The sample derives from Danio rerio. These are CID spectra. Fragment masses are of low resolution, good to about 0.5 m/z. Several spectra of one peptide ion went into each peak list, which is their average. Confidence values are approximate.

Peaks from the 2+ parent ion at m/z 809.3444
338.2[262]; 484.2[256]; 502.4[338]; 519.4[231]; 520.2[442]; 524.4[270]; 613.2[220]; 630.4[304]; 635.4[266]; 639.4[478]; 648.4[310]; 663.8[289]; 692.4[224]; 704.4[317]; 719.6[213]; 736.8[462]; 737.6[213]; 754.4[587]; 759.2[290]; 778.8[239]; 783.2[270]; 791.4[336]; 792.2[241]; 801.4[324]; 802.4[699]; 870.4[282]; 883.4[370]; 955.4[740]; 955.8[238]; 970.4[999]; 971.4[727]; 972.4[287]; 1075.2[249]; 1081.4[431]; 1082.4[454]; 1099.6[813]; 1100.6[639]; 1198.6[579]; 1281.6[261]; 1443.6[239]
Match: GFSQVESEDDWYR
How sure: 99%
Calculated monoisotopic mass: 1616.6743 Da
Intensity explained: 48%
Ions assigned:
338.2[262] = y2; 484.2[256] = ?; 502.4[338] = b5-NH3; 519.4[231] = b5; 520.2[442] = ?; 524.4[270] = y3; 613.2[220] = ?; 630.4[304] = b6-H2O; 635.4[266] = ?; 639.4[478] = y4; 648.4[310] = b6; 663.8[289] = y10++; 692.4[224] = ?; 704.4[317] = ?; 719.6[213] = ?; 736.8[462] = ?; 737.6[213] = ?; 754.4[587] = y5; 759.2[290] = ?; 778.8[239] = ?; 783.2[270] = ?; 791.4[336] = ?; 792.2[241] = ?; 801.4[324] = ?; 802.4[699] = ?; 870.4[282] = ?; 883.4[370] = y6; 955.4[740] = ?; 955.8[238] = ?; 970.4[999] = y7; 971.4[727] = y7 isotope; 972.4[287] = ?; 1075.2[249] = ?; 1081.4[431] = ?; 1082.4[454] = ?; 1099.6[813] = y8; 1100.6[639] = y8 isotope; 1198.6[579] = y9; 1281.6[261] = ?; 1443.6[239] = b12